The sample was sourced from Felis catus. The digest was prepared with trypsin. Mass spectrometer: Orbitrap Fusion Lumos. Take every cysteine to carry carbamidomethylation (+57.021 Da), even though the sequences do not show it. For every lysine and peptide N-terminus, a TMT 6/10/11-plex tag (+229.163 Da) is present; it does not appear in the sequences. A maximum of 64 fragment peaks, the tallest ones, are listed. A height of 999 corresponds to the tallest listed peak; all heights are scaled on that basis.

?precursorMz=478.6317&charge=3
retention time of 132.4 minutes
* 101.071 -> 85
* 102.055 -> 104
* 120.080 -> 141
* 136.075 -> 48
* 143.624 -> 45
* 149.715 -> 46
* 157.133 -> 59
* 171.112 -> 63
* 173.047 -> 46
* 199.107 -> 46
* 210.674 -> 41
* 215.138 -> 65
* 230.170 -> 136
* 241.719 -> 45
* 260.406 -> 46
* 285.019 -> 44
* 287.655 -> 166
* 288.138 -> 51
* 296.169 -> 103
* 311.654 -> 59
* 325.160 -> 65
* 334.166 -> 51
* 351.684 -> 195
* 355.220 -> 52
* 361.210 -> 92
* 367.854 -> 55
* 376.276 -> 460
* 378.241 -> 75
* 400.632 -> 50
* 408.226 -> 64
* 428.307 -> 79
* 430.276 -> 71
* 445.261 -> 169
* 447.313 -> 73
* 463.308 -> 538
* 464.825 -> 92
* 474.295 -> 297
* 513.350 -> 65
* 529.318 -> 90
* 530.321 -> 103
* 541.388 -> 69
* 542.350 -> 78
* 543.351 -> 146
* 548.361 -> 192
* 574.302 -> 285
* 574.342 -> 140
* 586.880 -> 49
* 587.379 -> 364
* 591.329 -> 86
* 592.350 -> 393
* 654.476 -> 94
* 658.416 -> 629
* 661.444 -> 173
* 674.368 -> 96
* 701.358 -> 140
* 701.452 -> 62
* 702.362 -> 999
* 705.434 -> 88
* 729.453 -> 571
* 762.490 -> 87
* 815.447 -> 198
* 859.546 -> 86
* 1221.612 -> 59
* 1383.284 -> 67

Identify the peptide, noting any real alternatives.
1. MIIAALESK	near certain, 99%

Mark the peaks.
658.416 is b4 | 729.453 is b5 | 463.308 is y2 | 376.276 is y1 | 592.350 is y3 | 587.379 is b3 | 474.295 is b2 | 574.342 is y3-H2O | 230.170 is cleaved tag | 102.055 is imm(E) | 361.210 is b1 | 705.434 is y4

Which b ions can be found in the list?
b1, b2, b3, b4 and b5.